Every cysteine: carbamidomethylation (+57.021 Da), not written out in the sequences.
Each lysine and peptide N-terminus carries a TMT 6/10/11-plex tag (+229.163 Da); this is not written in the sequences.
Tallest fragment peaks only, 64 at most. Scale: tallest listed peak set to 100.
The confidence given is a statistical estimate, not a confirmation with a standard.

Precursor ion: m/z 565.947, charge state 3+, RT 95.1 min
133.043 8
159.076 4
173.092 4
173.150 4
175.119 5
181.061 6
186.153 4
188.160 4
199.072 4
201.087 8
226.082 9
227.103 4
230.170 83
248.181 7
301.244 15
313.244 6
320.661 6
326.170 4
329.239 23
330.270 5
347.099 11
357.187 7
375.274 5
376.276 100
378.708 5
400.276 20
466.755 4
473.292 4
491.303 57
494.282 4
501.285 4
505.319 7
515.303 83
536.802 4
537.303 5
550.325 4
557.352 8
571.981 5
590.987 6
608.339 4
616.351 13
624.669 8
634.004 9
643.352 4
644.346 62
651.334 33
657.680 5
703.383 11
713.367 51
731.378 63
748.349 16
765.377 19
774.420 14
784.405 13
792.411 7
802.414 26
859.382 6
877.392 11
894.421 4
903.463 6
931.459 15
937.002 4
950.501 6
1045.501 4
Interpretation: VADESAENCDK [99%]
Mods: only the fixed ones; Formula: C63[13C]8H116N16[15N]2O27S; Theoretical neutral mass: 1694.8187 Da; Share of listed intensity explained: 80%; Cleavages seen: 10 of 10; Order taken from the database: none
Assignments:
133.043 8 imm C(cam)
159.076 4 SA internal
173.092 4 AE-CO internal
173.150 4 none
175.119 5 none
181.061 6 none
186.153 4 none
188.160 4 none
199.072 4 none
201.087 8 AE internal
226.082 9 none
227.103 4 none
230.170 83 whole tag
248.181 7 none
301.244 15 a1
313.244 6 none
320.661 6 none
326.170 4 y3++
329.239 23 b1
330.270 5 none
347.099 11 none
357.187 7 none
375.274 5 none
376.276 100 y1
378.708 5 none
400.276 20 b2
466.755 4 none
473.292 4 y2-H2O
491.303 57 y2
494.282 4 none
501.285 4 none
505.319 7 none
515.303 83 b3
536.802 4 none
537.303 5 none
550.325 4 none
557.352 8 none
571.981 5 none
590.987 6 none
608.339 4 none
616.351 13 a4
624.669 8 none
634.004 9 none
643.352 4 none
644.346 62 b4
651.334 33 y3
657.680 5 none
703.383 11 a5
713.367 51 b5-H2O
731.378 63 b5
748.349 16 y4-NH3
765.377 19 y4
774.420 14 a6
784.405 13 b6-H2O
792.411 7 none
802.414 26 b6
859.382 6 none
877.392 11 y5-NH3
894.421 4 y5
903.463 6 a7
931.459 15 b7
937.002 4 none
950.501 6 none
1045.501 4 b8

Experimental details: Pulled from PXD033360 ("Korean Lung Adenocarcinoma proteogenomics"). Species of origin: Homo sapiens. Recorded for this sample: material: lung tissue; clinical group: never-smoker lung adenocarcinoma without EGFR or ALK alteration; extract: tryptic peptides, high-pH reversed-phase fraction, global proteome; fraction: 8. Proteolysis was carried out with trypsin. Spectra were recorded on Q Exactive using HCD fragmentation.